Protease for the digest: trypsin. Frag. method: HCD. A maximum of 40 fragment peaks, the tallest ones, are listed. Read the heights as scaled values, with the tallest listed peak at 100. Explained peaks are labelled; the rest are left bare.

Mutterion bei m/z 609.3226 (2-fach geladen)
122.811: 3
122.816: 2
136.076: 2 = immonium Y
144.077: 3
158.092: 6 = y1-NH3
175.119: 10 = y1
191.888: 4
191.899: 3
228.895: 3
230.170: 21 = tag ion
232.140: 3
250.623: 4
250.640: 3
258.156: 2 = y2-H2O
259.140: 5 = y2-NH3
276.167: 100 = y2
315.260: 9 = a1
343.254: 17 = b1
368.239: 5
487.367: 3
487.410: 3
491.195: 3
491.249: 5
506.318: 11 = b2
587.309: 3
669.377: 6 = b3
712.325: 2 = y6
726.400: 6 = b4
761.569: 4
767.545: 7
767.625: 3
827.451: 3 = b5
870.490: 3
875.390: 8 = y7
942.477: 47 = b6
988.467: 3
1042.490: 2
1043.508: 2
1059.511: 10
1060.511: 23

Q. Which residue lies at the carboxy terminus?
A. Residue: arginine (R).

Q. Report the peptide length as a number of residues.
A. It contains 8 residues.

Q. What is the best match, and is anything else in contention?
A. [TMT6plex]-LYYGTDTR, 99%

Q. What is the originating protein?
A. Acetyltransferase (BWR10_06505, A0AAP7KLW8), residues 215 to 222 (shared; other genes: 4).

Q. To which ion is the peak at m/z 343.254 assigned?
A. m/z 343.254 corresponds to b1, i.e. the first residue (L), charge 1+.

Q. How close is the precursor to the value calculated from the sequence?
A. Using the theoretical m/z of 609.3218, one obtains an error of +1.3 ppm.